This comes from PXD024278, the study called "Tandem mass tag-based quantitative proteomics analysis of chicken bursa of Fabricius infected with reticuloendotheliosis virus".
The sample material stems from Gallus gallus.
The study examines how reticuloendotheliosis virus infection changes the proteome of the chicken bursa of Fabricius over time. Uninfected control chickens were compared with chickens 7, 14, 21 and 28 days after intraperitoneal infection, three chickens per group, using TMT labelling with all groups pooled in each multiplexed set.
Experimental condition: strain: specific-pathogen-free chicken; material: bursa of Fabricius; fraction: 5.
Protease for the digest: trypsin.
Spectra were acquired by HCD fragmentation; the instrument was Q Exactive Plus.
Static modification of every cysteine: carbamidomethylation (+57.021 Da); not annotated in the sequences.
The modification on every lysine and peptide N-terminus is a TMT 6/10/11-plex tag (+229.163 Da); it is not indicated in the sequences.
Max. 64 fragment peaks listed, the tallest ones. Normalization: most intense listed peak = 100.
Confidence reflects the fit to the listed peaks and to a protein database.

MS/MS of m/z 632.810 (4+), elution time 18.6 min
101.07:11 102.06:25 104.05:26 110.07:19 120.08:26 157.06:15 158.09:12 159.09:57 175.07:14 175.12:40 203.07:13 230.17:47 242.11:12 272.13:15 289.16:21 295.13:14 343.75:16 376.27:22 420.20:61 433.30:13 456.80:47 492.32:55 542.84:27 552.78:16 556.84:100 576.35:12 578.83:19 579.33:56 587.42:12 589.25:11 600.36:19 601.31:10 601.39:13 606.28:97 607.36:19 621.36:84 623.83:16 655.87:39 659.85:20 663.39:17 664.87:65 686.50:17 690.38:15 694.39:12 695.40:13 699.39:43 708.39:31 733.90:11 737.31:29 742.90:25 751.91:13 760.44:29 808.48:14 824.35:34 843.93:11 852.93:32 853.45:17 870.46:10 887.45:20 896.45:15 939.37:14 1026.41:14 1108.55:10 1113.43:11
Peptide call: KVPEAEESSSSDSMWMNR (confident, 99%)
Molecular formula: C100[13C]8H172N26[15N]2O37S2
Bonds covered: 16 of 17
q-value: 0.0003
Source protein: Cohesin subunit SA (STAG2, A0A8V0YJI9)
Organism: Gallus gallus
Explained peaks:
| m/z | ion |
|---|---|
| 556.84 | b6^2+ |
| 606.28 | y4 |
| 621.36 | b7^2+ |
| 664.87 | b8^2+ |
| 420.20 | y3 |
| 159.09 | imm. W |
| 492.32 | b5^2+ |
| 456.80 | b4^2+ |
| 230.17 | tag ion |
| 699.39 | b9-H2O^2+ |
| 175.12 | y1 |
| 655.87 | b8-H2O^2+ |
| 824.35 | y6 |
| 852.93 | b12^2+ |
| 708.39 | b9^2+ |
| 737.31 | y5 |
| 104.05 | imm. M |
| 102.06 | imm. E |
| 742.90 | b10-H2O^2+ |
| 289.16 | y2 |
| 887.45 | b13-H2O^2+ |
| 686.50 | b2 |
| 343.75 | b2^2+ |
| 896.45 | b13^2+ |
| 272.13 | y2-NH3 |
| 157.06 | int. SS-H2O |
| 295.13 | y4-NH3^2+ |
| 1026.41 | y8 |
| 175.07 | int. SS |
| 939.37 | y7 |
| 751.91 | b10^2+ |
| 203.07 | int. SD |
| 587.42 | b1 |
| 158.09 | y1-NH3 |
| 589.25 | y4-NH3 |
| 1113.43 | y9 |
| 843.93 | b12-H2O^2+ |